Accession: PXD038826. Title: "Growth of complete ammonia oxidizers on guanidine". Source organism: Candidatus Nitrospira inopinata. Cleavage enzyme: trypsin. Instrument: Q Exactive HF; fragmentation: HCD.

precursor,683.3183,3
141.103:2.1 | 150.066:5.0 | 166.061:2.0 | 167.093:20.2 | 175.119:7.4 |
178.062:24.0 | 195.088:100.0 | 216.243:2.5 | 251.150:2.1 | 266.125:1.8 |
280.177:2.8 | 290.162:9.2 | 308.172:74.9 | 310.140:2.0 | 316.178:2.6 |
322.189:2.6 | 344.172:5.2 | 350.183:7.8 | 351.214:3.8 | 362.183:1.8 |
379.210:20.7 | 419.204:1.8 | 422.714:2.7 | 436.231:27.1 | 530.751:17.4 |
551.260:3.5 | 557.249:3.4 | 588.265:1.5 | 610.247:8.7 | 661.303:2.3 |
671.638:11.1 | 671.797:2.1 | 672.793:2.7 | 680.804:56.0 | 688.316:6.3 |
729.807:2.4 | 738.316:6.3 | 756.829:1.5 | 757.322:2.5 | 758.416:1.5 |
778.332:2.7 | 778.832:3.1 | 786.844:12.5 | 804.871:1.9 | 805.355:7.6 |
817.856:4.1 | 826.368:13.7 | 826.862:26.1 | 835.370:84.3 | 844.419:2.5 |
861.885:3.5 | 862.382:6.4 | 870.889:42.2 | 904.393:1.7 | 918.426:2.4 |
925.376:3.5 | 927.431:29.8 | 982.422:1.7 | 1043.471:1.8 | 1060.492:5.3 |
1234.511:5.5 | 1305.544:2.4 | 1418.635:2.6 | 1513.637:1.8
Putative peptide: GHLAPPDGQDSERHDNFR
Est. probability: 0.99
Molecular formula: C85H126N30O30; Theoretical neutral mass: 2046.9256 Da; Precursor mass error: +3.6 ppm; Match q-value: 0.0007; Source protein: Urease subunit alpha (ureC, A0A0S4KV95); Protein's organism: Candidatus Nitrospira
Peak annotations: 175.119 [y1], 322.189 [y2], 436.231 [y3], 551.260 [y4], 688.316 [y5], 844.419 [y6], 422.714 [y6++], 1060.492 [y8], 530.751 [y8++], 588.265 [y9++], 738.316 [y12++], 786.844 [y13++], 835.370 [y14++], 870.889 [y15++], 927.431 [y16++], 195.088 [b2], 308.172 [b3], 379.210 [b4], 419.204 [y3-NH3], 1043.471 [y8-NH3], 729.807 [y12-NH3++], 778.332 [y13-NH3++], 826.368 [y14-H2O++], 826.862 [y14-NH3++], 861.885 [y15-H2O++], 862.382 [y15-NH3++], 918.426 [y16-H2O++], 290.162 [b3-H2O], 167.093 [a2], 280.177 [a3], 351.214 [a4], 251.150 [HL internal], 310.140 [PPD internal], 610.247 [PPDGQD internal], 778.832 [y13-NH3++ iso1]